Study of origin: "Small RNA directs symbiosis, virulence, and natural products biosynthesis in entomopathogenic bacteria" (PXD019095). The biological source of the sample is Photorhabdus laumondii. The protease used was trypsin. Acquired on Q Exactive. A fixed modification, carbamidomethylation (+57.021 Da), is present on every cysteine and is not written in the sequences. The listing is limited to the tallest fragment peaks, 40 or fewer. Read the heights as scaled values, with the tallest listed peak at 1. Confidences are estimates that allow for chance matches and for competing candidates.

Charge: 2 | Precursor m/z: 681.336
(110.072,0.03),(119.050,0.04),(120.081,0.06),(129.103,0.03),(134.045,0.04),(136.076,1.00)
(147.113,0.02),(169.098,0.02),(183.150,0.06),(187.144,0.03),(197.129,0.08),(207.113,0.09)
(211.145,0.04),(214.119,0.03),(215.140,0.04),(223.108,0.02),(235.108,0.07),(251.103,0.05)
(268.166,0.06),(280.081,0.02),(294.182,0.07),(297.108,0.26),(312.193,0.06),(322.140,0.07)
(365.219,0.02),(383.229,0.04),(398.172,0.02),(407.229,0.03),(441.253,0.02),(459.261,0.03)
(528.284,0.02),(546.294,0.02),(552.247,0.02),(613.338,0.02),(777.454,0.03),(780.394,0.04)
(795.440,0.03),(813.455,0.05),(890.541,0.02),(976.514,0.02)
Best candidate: ITAPITFSYAYD 0.90
PTMs: none
Molecular formula: C65H92N12O20
Monoisotopic mass: 1360.6551 Da
Intensity explained: 85%
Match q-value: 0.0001
Precursor neutral mass: 1360.657 Da
Fragment ions: 134.045 is y(1); 297.108 is y(2); 215.140 is b(2); 383.229 is b(4); 197.129 is b(2)-H2O; 268.166 is b(3)-H2O; 365.219 is b(4)-H2O; 813.455 is b(8)-H2O; 976.514 is b(9)-H2O; 187.144 is a(2); 169.098 is int(AP); 183.150 is int(PI-CO); 207.113 is int(FS-CO); 211.145 is int(PI); 223.108 is int(SY-CO); 235.108 is int(FS); 251.103 is int(SY); 294.182 is int(PIT-H2O); 312.193 is int(PIT); 322.140 is int(SYA); 398.172 is int(FSY); 459.261 is int(PITF); 546.294 is int(PITFS); 120.081 is Imm-F; 136.076 is Imm-Y